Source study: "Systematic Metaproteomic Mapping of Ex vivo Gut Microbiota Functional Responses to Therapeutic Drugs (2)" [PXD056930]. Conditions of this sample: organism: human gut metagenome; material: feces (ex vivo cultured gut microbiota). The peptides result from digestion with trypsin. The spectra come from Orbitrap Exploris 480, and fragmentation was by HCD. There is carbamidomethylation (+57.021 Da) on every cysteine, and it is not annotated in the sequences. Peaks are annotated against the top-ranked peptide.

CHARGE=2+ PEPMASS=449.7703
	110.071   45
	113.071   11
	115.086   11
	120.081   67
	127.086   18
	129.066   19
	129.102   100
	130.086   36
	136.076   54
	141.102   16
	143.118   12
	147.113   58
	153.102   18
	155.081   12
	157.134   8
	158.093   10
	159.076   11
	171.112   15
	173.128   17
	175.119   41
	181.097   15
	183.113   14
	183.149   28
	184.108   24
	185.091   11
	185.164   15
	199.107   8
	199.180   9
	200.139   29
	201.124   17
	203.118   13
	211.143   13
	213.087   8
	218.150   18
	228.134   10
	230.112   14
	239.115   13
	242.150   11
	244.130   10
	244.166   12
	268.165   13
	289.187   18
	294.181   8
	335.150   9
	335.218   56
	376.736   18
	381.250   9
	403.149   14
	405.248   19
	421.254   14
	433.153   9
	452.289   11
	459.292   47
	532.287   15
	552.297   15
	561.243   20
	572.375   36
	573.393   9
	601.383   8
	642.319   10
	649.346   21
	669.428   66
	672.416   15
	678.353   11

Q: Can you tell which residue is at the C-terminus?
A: That is lysine (K).

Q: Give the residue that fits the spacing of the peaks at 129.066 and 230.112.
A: Gap 101.046: threonine (T), residue mass 101.048.

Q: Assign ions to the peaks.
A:
147.11 → y(1)+
218.15 → y(2)+
289.19 → y(3)+
459.29 → y(5)+
572.38 → y(6)+
669.43 → y(7)+
335.22 → y(7)++
129.07 → b(2)+
230.11 → b(3)+
129.10 → y(1)-H2O+
130.09 → y(1)-NH3+
200.14 → y(2)-H2O+
201.12 → y(2)-NH3+
376.74 → y(8)-H2O++
405.25 → y(9)-H2O++
242.15 → int. GLA
268.17 → int. PLG
381.25 → int. PLGL
452.29 → int. PLGLA

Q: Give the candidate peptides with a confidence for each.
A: AGTPLGLAAK
Est. probability: 0.99
Could also be: none close

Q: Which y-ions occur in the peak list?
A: y1, y2, y3, y5, y6 and y7.

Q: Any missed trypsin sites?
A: There are none.

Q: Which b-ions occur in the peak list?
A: b2 and b3.

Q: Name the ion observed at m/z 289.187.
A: Assignment for m/z 289.187: y(3)+, i.e. the last 3 residues (AAK), charge 1+.